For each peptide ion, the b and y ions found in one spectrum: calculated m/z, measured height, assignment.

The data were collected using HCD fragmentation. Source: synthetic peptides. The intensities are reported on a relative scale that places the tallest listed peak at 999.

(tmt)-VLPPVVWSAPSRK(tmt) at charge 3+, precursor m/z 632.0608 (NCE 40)
```
329.239 <869> b1
358.734 <50> y4(2+)
376.276 <609> y1
394.253 <70> y5(2+)
442.323 <989> b2
530.809 <60> y7(2+)
539.375 <50> b3
580.343 <60> y8(2+)
678.404 <440> y10(2+)
716.462 <120> y4
726.930 <999> y11(2+)
735.497 <310> b5
783.472 <160> y12(2+)
834.565 <160> b6
874.531 <210> y6
1060.610 <320> y7
1107.676 <190> b8
1159.678 <110> y8
1258.747 <70> y9
1355.800 <230> y10
1452.852 <80> y11
```

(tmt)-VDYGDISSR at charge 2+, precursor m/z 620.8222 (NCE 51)
```
175.119 <759> y1
262.151 <160> y2
289.151 <70> y5(2+)
329.239 <270> b1
349.183 <140> y3
444.266 <999> b2
462.267 <480> y4
577.294 <20> y5
607.329 <130> b3
634.315 <30> y6
664.350 <170> b4
779.377 <430> b5
797.379 <90> y7
```

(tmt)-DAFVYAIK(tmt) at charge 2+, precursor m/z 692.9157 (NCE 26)
```
345.197 <480> b1
376.276 <769> y1
416.234 <450> b2
489.360 <380> y2
560.397 <480> y3
563.303 <689> b3
662.371 <869> b4
723.460 <999> y4
822.529 <500> y5
825.434 <500> b5
896.472 <509> b6
969.597 <390> y6
1009.556 <490> b7
1040.634 <340> y7
```

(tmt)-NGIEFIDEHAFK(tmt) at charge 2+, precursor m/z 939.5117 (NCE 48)
```
344.213 <709> b1
376.276 <350> y1
401.235 <999> b2
514.319 <480> b3
523.344 <330> y2
594.381 <210> y3
643.361 <819> b4
731.440 <60> y4
790.430 <270> b5
860.483 <30> y5
903.514 <60> b6
1018.541 <260> b7
1147.583 <70> b8
```

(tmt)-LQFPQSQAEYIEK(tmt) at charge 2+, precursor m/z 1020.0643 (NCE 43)
```
343.254 <799> b1
376.276 <350> y1
471.313 <999> b2
505.318 <220> y2
618.381 <350> b3
715.434 <10> b4
781.466 <90> y4
843.493 <50> b5
910.508 <30> y5
930.525 <30> b6
981.545 <40> y6
1058.583 <20> b7
1109.604 <10> y7
1129.620 <20> b8
1196.636 <20> y8
1258.663 <30> b9
1421.726 <40> b10
```

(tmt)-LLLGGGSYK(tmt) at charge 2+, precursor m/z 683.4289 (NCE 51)
```
343.254 <999> b1
376.276 <160> y1
456.338 <330> b2
539.339 <60> y2
569.422 <60> b3
626.371 <10> y3
626.444 <20> b4
683.465 <20> b5
740.414 <10> y5
740.487 <10> b6
797.435 <50> y6
910.520 <10> y7
```

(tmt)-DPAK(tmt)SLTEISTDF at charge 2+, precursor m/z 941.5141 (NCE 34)
```
166.086 <40> y1
281.113 <70> y2
345.197 <589> b1
382.161 <20> y3
513.287 <20> b3
535.834 <120> b6(2+)
586.358 <200> b7(2+)
650.879 <999> b8(2+)
707.421 <400> b9(2+)
750.937 <290> b10(2+)
801.461 <60> b11(2+)
858.975 <430> b12(2+)
870.545 <30> b4
957.577 <40> b5
1070.661 <30> b6
1171.709 <10> b7
1300.751 <50> b8
1369.741 <20> y10
1413.835 <20> b9
1500.867 <10> b10
1537.831 <70> y12
```

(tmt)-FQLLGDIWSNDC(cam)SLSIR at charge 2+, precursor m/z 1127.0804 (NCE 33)
```
175.119 <390> y1
288.203 <60> y2
375.235 <120> y3
377.239 <689> b1
488.319 <60> y4
505.297 <999> b2
575.351 <80> y5
618.381 <909> b3
731.465 <649> b4
735.382 <929> y6
788.487 <140> b5
850.409 <80> y7
903.514 <949> b6
964.452 <70> y8
1016.598 <340> b7
1051.484 <230> y9
1202.677 <130> b8
1237.563 <220> y10
1289.709 <30> b9
1350.647 <330> y11
1403.752 <20> b10
1465.674 <50> y12
1518.779 <110> b11
1522.695 <240> y13
1635.780 <90> y14
1748.864 <50> y15
1876.922 <30> y16
1878.926 <20> b14
```

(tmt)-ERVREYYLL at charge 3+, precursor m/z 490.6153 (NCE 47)
```
132.102 <754> y1
245.186 <133> y2
258.161 <510> b2(2+)
307.695 <89> b3(2+)
359.213 <377> b1
385.745 <999> b4(2+)
450.267 <644> b5(2+)
515.314 <133> b2
531.798 <466> b6(2+)
556.317 <22> y8(2+)
613.330 <67> b7(2+)
614.382 <133> b3
```